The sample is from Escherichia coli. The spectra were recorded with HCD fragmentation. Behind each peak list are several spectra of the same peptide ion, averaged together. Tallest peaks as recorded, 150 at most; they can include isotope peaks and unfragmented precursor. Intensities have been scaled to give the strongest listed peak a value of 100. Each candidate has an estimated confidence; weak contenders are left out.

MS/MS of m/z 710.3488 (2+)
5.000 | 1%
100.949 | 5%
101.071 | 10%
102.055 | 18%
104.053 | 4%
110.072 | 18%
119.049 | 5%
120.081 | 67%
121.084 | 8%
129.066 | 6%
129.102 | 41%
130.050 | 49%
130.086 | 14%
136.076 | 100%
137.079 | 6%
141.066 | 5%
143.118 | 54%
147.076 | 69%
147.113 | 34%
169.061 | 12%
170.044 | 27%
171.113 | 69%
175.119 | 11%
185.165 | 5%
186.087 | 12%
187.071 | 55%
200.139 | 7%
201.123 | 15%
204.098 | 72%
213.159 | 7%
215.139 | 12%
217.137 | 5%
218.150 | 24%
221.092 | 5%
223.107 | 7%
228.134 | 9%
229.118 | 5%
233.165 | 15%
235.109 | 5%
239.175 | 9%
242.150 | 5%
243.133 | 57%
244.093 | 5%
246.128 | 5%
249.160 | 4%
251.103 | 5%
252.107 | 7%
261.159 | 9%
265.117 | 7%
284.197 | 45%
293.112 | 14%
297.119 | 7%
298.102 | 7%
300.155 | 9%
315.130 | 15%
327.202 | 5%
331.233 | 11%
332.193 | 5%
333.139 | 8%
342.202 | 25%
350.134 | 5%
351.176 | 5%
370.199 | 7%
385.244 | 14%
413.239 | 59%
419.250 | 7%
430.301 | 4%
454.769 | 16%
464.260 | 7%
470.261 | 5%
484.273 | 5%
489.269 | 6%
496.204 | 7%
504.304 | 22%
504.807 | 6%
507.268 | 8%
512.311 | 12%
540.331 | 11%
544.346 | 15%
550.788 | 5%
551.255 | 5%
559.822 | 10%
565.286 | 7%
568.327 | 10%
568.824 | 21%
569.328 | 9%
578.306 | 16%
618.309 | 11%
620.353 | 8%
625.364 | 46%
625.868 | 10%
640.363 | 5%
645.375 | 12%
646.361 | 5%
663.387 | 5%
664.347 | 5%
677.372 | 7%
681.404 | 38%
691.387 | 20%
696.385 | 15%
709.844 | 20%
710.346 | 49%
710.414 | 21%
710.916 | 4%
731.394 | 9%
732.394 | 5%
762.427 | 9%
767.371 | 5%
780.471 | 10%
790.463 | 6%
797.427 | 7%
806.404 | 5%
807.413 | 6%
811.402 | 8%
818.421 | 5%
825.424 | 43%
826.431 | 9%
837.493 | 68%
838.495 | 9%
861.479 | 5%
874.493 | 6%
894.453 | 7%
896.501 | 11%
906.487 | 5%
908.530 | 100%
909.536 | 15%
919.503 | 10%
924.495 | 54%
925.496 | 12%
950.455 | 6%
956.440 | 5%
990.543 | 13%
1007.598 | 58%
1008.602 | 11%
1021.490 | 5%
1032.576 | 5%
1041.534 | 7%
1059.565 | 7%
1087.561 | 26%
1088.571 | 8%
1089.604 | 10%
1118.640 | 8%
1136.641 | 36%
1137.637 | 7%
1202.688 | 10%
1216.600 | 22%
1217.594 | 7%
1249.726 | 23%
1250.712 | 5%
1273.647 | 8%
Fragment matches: 147.076 y1, 204.098 y2, 333.139 y3, 496.204 y4, 261.159 b2, 568.327 b5, 696.385 b7, 825.424 b8, 924.495 b9, 1087.561 b10, 1216.600 b11, 129.066 y1-H2O, 130.050 y1-NH3, 186.087 y2-H2O, 187.071 y2-NH3, 315.130 y3-H2O, 807.413 b8-H2O, 906.487 b9-H2O, 233.165 a2, 540.331 a5, 797.427 a8, 896.501 a9, 1059.565 a10, 710.346 p++, 252.107 int. GHG, 300.155 int. AEV, 350.134 int. YEG, 101.071 immonium Q, 102.055 immonium E, 110.072 immonium H, 120.081 immonium F, 136.076 immonium Y, 121.084 immonium F 13C, 137.079 immonium Y 13C, 826.431 b8 13C, 925.496 b9 13C, 1088.571 b10 13C, 1217.594 b11 13C
Sequence: LFLGHGAEVYEGQ [confident, 99%]
PTMs: none
Elemental formula: C65H94N16O20
Bond coverage: 8 of 12
Species: Escherichia coli